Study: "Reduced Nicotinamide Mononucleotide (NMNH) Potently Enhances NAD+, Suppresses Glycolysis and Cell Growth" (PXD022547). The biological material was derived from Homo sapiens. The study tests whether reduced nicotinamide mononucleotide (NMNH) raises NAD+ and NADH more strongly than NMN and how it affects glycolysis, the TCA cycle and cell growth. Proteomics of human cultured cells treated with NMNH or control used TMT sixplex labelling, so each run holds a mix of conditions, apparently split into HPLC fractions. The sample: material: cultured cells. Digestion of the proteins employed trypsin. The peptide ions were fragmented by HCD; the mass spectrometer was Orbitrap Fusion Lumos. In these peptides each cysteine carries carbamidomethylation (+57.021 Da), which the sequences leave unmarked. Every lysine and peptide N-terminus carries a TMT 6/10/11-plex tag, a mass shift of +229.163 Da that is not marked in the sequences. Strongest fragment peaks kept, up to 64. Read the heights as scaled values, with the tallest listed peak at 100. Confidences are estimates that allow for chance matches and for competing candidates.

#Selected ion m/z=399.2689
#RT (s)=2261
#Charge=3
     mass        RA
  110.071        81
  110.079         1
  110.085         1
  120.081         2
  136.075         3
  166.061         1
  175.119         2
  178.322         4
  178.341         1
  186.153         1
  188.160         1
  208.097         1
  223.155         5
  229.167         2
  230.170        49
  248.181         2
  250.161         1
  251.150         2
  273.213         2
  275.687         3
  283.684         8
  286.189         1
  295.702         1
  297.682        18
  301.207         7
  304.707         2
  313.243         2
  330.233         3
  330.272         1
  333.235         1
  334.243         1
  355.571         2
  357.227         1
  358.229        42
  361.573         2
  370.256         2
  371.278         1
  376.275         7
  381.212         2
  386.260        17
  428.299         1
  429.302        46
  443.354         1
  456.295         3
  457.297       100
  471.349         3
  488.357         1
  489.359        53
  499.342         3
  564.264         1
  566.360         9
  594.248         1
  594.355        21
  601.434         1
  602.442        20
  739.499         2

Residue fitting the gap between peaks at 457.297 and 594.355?
Gap 137.058: histidine (H), residue mass 137.059.

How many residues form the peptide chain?
Length: 7 residues.

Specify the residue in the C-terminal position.
Leucine or isoleucine [L/I].

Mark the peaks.
b3: 457.297
imm(H): 110.071
y2: 489.359
whole tag: 230.170
a3: 429.302
b2: 358.229
b4: 594.355
y3: 602.442
b4++: 297.682
a4: 566.360
b1: 301.207
internal HI-CO: 223.155
y2-H2O: 471.349
a2: 330.233
a1: 273.213
internal HI: 251.150
y4: 739.499
y4++: 370.256

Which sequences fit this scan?
AGVHIKL, probability 95%

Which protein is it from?
Creatine kinase U-type, mitochondrial (CKMT1A, P12532), residues 326 to 332 (shared; other genes: 1).

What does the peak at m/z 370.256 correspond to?
The peak at m/z 370.256 belongs to y4++, i.e. the last 4 residues (HIKL), charge 2+.

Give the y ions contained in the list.
y2, y3 and y4.